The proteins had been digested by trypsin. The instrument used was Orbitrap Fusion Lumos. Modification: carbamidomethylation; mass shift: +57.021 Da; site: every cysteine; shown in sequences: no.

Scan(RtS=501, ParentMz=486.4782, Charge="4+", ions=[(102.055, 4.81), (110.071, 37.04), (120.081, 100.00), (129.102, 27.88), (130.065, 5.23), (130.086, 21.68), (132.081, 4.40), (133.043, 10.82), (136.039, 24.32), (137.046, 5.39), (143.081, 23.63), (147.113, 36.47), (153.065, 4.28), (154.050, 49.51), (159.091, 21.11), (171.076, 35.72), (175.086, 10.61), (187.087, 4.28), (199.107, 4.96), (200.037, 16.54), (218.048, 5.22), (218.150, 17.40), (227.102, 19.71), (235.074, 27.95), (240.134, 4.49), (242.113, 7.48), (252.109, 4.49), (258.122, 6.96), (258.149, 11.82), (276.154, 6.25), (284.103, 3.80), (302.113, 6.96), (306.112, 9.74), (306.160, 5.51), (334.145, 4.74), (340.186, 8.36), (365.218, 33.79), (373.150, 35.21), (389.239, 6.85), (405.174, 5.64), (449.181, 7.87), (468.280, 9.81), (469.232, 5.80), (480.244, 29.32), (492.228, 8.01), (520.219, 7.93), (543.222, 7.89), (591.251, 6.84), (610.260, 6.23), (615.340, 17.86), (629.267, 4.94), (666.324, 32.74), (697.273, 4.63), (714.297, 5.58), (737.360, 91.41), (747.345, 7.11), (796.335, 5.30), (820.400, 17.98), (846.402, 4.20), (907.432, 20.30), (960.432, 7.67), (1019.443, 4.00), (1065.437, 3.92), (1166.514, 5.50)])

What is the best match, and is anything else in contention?
FWNHEFVHCAPEIEK [99%]

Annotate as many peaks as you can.
102.055 imm E, 110.071 imm H, 120.081 imm F, 129.102 y1-H2O, 130.086 y1-NH3, 133.043 imm C(cam), 147.113 y1, 159.091 imm W, 258.149 y2-H2O, 276.154 y2, 306.160 a2, 340.186 int(PEI), 389.239 y3, 469.232 int(PEIE), 492.228 y8++, 615.340 y5, 629.267 b9++, 697.273 b5-NH3, 714.297 b5, 846.402 y7, 960.432 b7

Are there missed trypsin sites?
None were missed.

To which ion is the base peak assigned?
Assignment for m/z 120.081: imm F, i.e. the immonium ion of phenylalanine.

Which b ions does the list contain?
b5, b7 and b9.